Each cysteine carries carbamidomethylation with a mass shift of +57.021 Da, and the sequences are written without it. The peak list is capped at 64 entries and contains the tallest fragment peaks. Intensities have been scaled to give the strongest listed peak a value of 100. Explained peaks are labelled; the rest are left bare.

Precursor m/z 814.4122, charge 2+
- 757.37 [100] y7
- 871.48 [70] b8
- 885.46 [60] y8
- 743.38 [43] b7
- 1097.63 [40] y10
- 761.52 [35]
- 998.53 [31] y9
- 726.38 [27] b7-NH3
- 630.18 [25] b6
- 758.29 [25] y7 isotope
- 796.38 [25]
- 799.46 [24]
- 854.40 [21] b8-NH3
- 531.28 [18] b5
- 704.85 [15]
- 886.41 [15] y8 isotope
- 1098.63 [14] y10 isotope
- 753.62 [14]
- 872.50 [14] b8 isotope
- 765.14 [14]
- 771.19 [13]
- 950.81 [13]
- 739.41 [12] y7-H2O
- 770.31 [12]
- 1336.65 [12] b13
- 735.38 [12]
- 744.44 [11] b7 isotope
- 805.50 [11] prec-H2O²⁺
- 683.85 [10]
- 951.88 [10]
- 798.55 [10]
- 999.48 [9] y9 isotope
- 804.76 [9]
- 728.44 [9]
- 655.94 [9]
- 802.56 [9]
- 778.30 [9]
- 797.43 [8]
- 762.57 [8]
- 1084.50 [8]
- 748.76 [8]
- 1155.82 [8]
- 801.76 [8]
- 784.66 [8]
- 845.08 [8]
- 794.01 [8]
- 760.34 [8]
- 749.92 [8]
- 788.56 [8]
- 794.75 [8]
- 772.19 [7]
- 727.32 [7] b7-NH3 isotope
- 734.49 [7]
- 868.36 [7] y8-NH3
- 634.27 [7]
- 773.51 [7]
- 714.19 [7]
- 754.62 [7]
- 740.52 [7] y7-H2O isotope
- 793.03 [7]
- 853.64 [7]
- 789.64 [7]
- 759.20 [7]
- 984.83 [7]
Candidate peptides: {"NAMDVVLQPSPALSW": 0.90}
Mods: none
Mass error: +1.4 ppm
Share of listed intensity explained: 57%
Bond coverage: 5 of 14
Specificity: one end was not made by the enzyme

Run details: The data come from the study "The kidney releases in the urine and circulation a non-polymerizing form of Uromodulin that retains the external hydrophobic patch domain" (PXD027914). Sample origin: Homo sapiens. Sample conditions: method: Orbitrap Fusion Lumos, chymotrypsin digest, CID. The digestion used chymotrypsin. Precursors were fragmented using CID. MS2 resolution: low (0.5 m/z tolerance).